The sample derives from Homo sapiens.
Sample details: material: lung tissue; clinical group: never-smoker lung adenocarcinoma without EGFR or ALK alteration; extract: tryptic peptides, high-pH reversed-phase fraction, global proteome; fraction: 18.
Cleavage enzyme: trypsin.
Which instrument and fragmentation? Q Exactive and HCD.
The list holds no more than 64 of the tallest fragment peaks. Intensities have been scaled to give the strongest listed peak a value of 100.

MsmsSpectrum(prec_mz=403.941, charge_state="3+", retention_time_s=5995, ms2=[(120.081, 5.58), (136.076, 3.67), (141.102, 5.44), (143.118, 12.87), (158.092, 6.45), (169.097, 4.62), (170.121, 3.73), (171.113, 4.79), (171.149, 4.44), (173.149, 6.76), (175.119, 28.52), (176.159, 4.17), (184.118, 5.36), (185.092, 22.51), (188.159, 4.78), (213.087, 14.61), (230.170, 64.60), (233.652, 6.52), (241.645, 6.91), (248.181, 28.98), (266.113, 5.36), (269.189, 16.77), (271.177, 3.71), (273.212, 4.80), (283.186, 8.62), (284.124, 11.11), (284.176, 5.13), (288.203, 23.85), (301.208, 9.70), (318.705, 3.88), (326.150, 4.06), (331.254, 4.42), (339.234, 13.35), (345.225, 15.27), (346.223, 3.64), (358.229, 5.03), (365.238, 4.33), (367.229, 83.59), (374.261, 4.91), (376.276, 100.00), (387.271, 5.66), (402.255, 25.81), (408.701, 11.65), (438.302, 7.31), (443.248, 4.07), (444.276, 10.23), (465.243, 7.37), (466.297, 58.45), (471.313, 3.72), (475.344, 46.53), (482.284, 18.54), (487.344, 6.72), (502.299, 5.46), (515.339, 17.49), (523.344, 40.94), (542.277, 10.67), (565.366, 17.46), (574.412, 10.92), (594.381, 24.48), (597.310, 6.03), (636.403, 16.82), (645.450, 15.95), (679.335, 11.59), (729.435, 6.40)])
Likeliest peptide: [TMT6plex]-HVVAVVK[TMT6plex], 0.99
Chemical formula: C51[13C]8H102N12[15N]2O12
Calculated monoisotopic mass: 1208.8011 Da
Intensity explained: 49%
Bonds covered: 6 of 6
Order taken from the database: none
Assignments: 143.118 int VA-CO, 171.113 int VA, 184.118 b1^2, 230.170 tag ion, 233.652 b2^2, 283.186 b3^2, 318.705 b4^2, 339.234 a1, 367.229 b1, 376.276 y1, 438.302 a2, 466.297 b2, 475.344 y2, 565.366 b3, 574.412 y3, 636.403 b4, 645.450 y4
Likely interfering peptide: [TMT6plex]-ATLVDHGIR [z=3] - 175.119 y1, 288.203 y2, 345.225 y3, 402.255 b2, 482.284 y4, 515.339 b3, 597.310 y5, 729.435 b5